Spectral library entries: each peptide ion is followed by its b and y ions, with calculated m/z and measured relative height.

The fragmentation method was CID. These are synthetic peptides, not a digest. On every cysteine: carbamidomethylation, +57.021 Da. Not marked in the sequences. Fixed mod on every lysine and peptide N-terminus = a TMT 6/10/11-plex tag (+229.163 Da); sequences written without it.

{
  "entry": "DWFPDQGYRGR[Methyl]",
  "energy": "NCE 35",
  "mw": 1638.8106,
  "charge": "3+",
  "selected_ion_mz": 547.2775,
  "mass": [246.16,311.67,345.20,375.70,481.74,531.28,648.32,678.34,697.84,726.35,750.40,890.42],
  "ab": [2,1,6,100,4,5,15,15,2,3,1,46],
  "ann": ["y2+","y5++","b1+","y6++","y8++","b2+","y10++","b3+","b9++","b10++","y6+","b5+"]
}

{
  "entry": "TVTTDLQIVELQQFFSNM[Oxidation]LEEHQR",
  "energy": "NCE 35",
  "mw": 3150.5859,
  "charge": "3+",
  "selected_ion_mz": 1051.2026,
  "mass": [303.18,430.29,440.24,531.33,569.28,580.26,632.38,653.80,698.32,727.33,747.41,791.36,811.41,860.49,911.93,958.44,976.45,988.55,1025.99,1072.48,1101.64,1159.52,1200.70,1203.10,1306.58,1329.75,1361.66,1411.19,1425.22,1442.83,1453.65,1489.24,1570.89,1581.71,1698.95,1709.77,1846.02,1993.08],
  "ab": [6,29,41,12,53,6,6,12,41,18,94,12,29,29,18,18,12,100,6,18,71,53,76,18,53,65,12,24,35,53,41,41,24,18,18,12,12,12],
  "ann": ["y2+","b2+","y3+","b3+","y4+","y9++","b4+","y10++","y5+","y11++","b5+","y12++","y6+","b6+","y14++","y7+","y15++","b7+","y16++","y8+","b8+","y9+","b9+","y19++","y10+","b10+","y22++","y23++","b22++","b11+","y11+","b23++","b12+","y12+","b13+","y13+","b14+","b15+"]
}

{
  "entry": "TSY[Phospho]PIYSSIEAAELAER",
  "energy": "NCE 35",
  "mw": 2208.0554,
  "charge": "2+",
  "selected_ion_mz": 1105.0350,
  "mass": [331.22,375.20,418.25,444.72,488.28,588.30,617.33,661.28,688.36,726.37,758.33,759.40,774.90,871.42,888.44,896.41,939.93,1001.53,1034.48,1088.56,1121.51,1175.59,1208.54,1321.63,1338.65,1450.67,1451.74,1521.71,1548.79,1592.74,1721.79,1791.82,1834.87,1878.85,1905.91],
  "ab": [10,8,9,3,28,5,22,19,21,3,2,60,5,26,41,13,19,20,49,46,4,63,3,8,45,25,18,13,100,8,13,11,10,21,3],
  "ann": ["b1+","y3+","b2+","y8++","y4+","y11++","y5+","b3+","y6+","y13++","b4+","y7+","y14++","b5+","y8+","y15++","y16++","y9+","b6+","y10+","b7+","y11+","b8+","b9+","y12+","b10+","y13+","b11+","y14+","b12+","b13+","y15+","b14+","y16+","b15+"]
}

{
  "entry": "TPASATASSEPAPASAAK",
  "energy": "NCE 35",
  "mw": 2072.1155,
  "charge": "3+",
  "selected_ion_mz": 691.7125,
  "mass": [331.22,376.28,387.24,422.76,447.31,471.28,499.31,518.35,535.81,579.32,586.34,605.38,622.84,657.38,658.36,676.42,708.88,744.40,758.42,773.47,787.91,829.46,844.51,871.96,916.49,941.56,1003.53,1070.60,1132.57,1300.66],
  "ab": [3,18,33,3,19,54,4,9,11,5,4,13,5,8,6,13,1,2,7,27,2,12,5,2,9,100,3,3,34,7],
  "ann": ["b1+","y1+","y6++","y7++","y2+","y8++","b3+","y3+","y9++","y10++","b4+","y4+","y11++","b5+","y12++","y5+","y13++","y14++","b6+","y6+","y15++","b7+","y7+","y17++","b8+","y8+","b9+","y9+","b10+","b12+"]
}

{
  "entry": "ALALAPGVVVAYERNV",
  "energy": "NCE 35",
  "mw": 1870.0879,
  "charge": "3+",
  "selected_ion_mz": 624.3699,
  "mass": [232.13,301.21,376.19,388.23,425.72,475.26,485.33,517.27,524.79,553.30,598.41,601.83,669.45,680.34,693.89,729.41,751.37,820.49,823.52,850.44,877.51,922.59,949.51,1021.66],
  "ab": [5,4,3,9,4,4,3,13,5,5,7,15,26,37,1,2,25,100,3,16,70,8,3,4],
  "ann": ["y2+","b1+","y6++","y3+","y7++","y8++","b3+","y4+","y9++","y10++","b4+","y11++","b5+","y5+","y13++","y14++","y6+","b14++","b7+","y7+","b15++","b8+","y8+","b9+"]
}

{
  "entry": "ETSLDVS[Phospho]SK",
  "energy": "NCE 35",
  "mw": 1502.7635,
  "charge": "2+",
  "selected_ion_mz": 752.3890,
  "mass": [359.21,376.28,460.26,463.31,522.76,547.29,573.29,630.31,660.38,729.37,775.40,844.40,874.47,957.49,1041.47,1044.52,1128.50,1145.57],
  "ab": [13,25,5,46,4,10,3,13,19,28,100,10,19,5,3,6,4,4],
  "ann": ["b1+","y1+","b2+","y2+","y7++","b3+","y8++","y3+","b4+","y4+","b5+","y5+","b6+","y6+","b7+","y7+","b8+","y8+"]
}

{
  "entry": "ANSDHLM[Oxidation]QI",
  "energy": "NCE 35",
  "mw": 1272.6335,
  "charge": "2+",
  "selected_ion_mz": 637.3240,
  "mass": [260.16,377.69,407.20,415.25,434.23,502.28,507.75,520.28,571.78,617.31,657.34,754.37,772.37,859.40,867.45,1014.49],
  "ab": [6,19,17,2,25,3,100,7,92,20,7,31,1,1,43,15],
  "ann": ["y2+","b5++","y3+","b2+","b6++","b3+","b7++","y4+","b8++","b4+","y5+","b5+","y6+","y7+","b6+","b7+"]
}

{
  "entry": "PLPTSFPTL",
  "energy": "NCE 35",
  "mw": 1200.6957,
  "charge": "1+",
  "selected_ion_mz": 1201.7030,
  "mass": [440.31,537.36,638.41,725.44,762.40,872.51,969.56,1070.61],
  "ab": [26,1,11,37,11,100,3,21],
  "ann": ["b2+","b3+","b4+","b5+","y7+","b6+","b7+","b8+"]
}

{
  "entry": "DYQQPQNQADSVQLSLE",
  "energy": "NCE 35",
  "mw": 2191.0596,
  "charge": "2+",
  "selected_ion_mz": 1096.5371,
  "mass": [345.20,348.18,461.26,508.26,589.32,636.32,688.39,764.38,775.42,861.43,890.45,961.48,989.49,1103.53,1203.59,1231.59,1302.63,1331.64,1417.65,1428.70,1504.69,1556.76,1603.76,1731.81,1844.90,1847.88],
  "ab": [22,1,5,3,14,25,2,100,3,9,10,19,26,3,8,22,15,3,12,45,6,10,38,6,2,6],
  "ann": ["b1+","y3+","y4+","b2+","y5+","b3+","y6+","b4+","y7+","b5+","y8+","y9+","b6+","b7+","y11+","b8+","b9+","y12+","b10+","y13+","b11+","y14+","b12+","b13+","b14+","y16+"]
}

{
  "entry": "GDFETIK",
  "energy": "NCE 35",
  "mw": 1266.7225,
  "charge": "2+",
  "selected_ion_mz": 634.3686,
  "mass": [287.19,376.28,402.22,489.36,549.29,590.41,678.33,719.45,779.38,866.52,892.46,981.55],
  "ab": [8,60,94,20,14,51,42,22,31,100,29,10],
  "ann": ["b1+","y1+","b2+","y2+","b3+","y3+","b4+","y4+","b5+","y5+","b6+","y6+"]
}

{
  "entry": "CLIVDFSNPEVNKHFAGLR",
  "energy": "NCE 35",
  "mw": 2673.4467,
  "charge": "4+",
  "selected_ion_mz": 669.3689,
  "mass": [390.20,416.26,424.26,499.62,503.28,529.33,537.64,563.33,566.65,586.35,615.67,616.37,635.88,654.01,687.04,700.39,704.72,715.44,748.93,753.74,777.42,796.42,805.95,830.46,834.12,849.47,923.00,977.53,980.52,1030.05,1064.56,1178.61],
  "ab": [2,3,3,41,6,2,6,3,7,6,5,28,15,11,2,9,6,12,100,5,3,1,22,25,2,20,6,4,11,4,3,4],
  "ann": ["b1+","y4+","y9+++","y11+++","b2+","y7++","y12+++","y5+","y13+++","y8++","y14+++","b3+","y9++","y15+++","y16+++","y6+","b14+++","b4+","y11++","b15+++","b16+++","b17+++","y12++","b5+","b18+++","y13++","y14++","b6+","y15++","y16++","b7+","b8+"]
}